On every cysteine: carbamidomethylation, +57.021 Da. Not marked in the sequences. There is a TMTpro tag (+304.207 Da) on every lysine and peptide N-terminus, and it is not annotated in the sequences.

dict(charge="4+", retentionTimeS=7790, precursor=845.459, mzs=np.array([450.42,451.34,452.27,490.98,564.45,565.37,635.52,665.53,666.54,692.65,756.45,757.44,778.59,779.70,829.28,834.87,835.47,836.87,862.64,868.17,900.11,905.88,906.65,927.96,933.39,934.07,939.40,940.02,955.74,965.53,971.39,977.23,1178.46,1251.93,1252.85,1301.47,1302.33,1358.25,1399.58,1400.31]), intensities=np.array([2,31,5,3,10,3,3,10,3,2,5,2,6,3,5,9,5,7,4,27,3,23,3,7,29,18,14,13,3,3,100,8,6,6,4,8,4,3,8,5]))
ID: HTGPGLLSMANQGQNTNNSQFVITLK
P(correct): 0.90
Modified residues: only the fixed ones; Theoretical neutral mass: 3377.8011 Da; Matched intensity: 29%; Bonds covered: 9 of 25; Source protein: E3 SUMO-protein ligase RanBP2 (RANBP2, P49792); Residues: 3152-3177; Protein's organism: Homo sapiens; Measured neutral mass: 3377.807 Da; Order taken from the database: H1-L7, S8-A10, G13-Q20, F21-V22
Assignments:
m/z 451.34: y1+
m/z 564.45: y2+
m/z 665.53: y3+
m/z 778.59: y4+
m/z 490.98: b7++
m/z 635.52: b10++
m/z 692.65: b11++
m/z 756.45: b12++
m/z 1178.46: b20++
m/z 1301.47: b22++
m/z 905.88: b15++ or y13++
m/z 452.27: y1+ M+1
m/z 565.37: y2+ M+1
m/z 666.54: y3+ M+1
m/z 779.70: y4+ M+1

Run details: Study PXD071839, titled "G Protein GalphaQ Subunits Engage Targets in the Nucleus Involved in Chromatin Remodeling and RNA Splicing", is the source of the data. Sample organism: Homo sapiens. Digestion was done with trypsin. Instrument: Orbitrap Fusion, CID. The fragment scans are low resolution (about ±0.5 m/z).